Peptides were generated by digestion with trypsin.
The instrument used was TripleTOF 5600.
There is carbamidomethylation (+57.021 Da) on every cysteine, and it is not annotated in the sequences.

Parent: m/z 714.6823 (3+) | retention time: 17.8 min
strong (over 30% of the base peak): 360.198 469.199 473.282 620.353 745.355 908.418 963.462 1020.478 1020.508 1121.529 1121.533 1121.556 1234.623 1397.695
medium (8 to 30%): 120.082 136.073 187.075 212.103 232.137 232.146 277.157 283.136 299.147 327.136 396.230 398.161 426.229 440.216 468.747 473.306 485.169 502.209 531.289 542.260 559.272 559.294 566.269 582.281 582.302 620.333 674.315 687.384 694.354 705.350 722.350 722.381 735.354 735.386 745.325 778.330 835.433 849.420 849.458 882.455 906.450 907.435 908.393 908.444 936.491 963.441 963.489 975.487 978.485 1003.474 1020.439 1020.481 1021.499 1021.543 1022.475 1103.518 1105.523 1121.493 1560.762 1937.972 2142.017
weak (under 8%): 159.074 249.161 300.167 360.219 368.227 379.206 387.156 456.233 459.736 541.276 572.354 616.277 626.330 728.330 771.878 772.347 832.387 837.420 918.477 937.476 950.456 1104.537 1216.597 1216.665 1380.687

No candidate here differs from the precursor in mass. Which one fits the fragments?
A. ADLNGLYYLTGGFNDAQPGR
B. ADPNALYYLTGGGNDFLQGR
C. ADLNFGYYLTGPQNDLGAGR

Answer: B
Matched b and y ions per candidate: 3 for A, 22 for B and 5 for C.

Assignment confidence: firm, 99%
Fragment ions: 232.137 y2 | 360.198 y3 | 473.282 y4 | 620.353 y5 | 735.386 y6 | 849.420 y7 | 906.450 y8 | 963.462 y9 | 1020.481 y10 | 1121.533 y11 | 1234.623 y12 | 1397.695 y13 | 1560.762 y14 | 837.420 y15^2 | 978.485 y18^2 | 187.075 b2 | 398.161 b4 | 469.199 b5 | 582.281 b6 | 745.355 b7 | 908.418 b8 | 1021.499 b9 | 832.387 y7-NH3 | 1103.518 y11-H2O | 1216.597 y12-H2O | 771.878 y14-H2O^2 | 1937.972 y18-H2O | 728.330 b7-NH3 | 1003.474 b9-H2O | 1104.537 b10-H2O | 1105.523 b10-NH3 | 159.074 a2 | 2142.017 prec | 212.103 int PN | 249.161 int LY-CO | 277.157 int LY | 327.136 int YY | 440.216 int LYY | 722.350 int PNALYY | 120.082 imm. F | 136.073 imm. Y